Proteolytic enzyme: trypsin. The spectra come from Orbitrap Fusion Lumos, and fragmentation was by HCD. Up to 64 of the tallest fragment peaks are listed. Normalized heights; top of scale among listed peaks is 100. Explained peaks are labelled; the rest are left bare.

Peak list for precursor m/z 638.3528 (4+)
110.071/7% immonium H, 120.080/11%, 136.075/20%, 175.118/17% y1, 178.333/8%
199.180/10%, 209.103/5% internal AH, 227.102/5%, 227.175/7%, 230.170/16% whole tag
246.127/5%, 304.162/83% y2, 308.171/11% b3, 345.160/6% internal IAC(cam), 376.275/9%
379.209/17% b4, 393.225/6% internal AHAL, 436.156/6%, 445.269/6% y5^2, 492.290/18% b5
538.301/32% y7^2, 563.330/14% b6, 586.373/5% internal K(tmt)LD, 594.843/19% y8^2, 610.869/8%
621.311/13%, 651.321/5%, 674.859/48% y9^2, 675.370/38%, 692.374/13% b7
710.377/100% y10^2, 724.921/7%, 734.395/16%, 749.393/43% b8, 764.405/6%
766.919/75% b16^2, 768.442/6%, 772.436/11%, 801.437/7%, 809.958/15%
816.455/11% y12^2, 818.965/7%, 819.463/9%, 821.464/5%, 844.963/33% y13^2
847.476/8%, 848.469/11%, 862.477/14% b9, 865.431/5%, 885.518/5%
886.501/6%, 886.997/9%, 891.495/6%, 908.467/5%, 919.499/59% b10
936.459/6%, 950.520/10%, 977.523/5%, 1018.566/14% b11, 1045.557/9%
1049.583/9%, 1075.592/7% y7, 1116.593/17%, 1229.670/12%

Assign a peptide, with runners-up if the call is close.
VAHALAEGLGVIAC(cam)IGEK(tmt)LDER
Probability correct: 99%
Other possibilities: none in contention

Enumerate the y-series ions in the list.
y1, y2, y5, y7, y8, y9, y10, y12 and y13.

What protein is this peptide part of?
Triosephosphate isomerase (TPI1, P60174), residues 114 to 135.

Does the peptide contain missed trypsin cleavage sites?
Uncut after K18; total 1.